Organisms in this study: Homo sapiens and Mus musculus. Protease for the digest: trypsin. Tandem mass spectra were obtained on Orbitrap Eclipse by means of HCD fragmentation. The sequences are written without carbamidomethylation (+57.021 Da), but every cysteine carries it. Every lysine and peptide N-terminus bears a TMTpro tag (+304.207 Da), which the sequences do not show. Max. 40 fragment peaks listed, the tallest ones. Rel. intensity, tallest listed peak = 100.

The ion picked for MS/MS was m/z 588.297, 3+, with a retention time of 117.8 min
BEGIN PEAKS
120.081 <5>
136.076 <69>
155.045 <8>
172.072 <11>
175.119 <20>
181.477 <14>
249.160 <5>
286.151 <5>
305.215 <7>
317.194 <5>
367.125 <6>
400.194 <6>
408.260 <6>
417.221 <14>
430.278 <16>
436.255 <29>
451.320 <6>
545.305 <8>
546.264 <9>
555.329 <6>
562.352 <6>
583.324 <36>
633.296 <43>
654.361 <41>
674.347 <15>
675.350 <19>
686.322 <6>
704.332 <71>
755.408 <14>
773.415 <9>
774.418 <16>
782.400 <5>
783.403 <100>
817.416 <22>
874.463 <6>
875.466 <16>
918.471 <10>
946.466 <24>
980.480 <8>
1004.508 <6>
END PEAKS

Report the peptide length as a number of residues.
Number of residues: 12.

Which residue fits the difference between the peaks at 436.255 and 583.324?
Gap: 147.069 | Match: phenylalanine (F) | Residue mass: 147.068

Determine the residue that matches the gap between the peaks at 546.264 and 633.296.
Spacing 87.032 -> serine (S), residue mass 87.032.

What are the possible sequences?
MFAEYLASENQR (firm, 99%)

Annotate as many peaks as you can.
783.403 (b4+) | 704.332 (y6+) | 136.076 (imm(Y)) | 633.296 (y5+) | 654.361 (b3+) | 583.324 (b2+) | 436.255 (b1+) | 946.466 (b5+) | 817.416 (y7+) | 175.119 (y1+) | 755.408 (a4+) | 417.221 (y3+) | 918.471 (a5+) | 546.264 (y4+) | 980.480 (y8+) | 305.215 (cleaved tag) | 400.194 (y3-NH3+) | 555.329 (a2+) | 408.260 (a1+) | 686.322 (y6-H2O+) | 120.081 (imm(F)) | 286.151 (y2-NH3+)

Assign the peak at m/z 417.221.
It is y3+ at m/z 417.221: the last 3 residues (NQR), charge 1+.

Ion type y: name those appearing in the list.
y1, y3, y4, y5, y6, y7 and y8.

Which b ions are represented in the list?
b1, b2, b3, b4 and b5.

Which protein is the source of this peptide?
Coatomer subunit epsilon (Cope, O89079, Mus musculus), residues 86 to 97.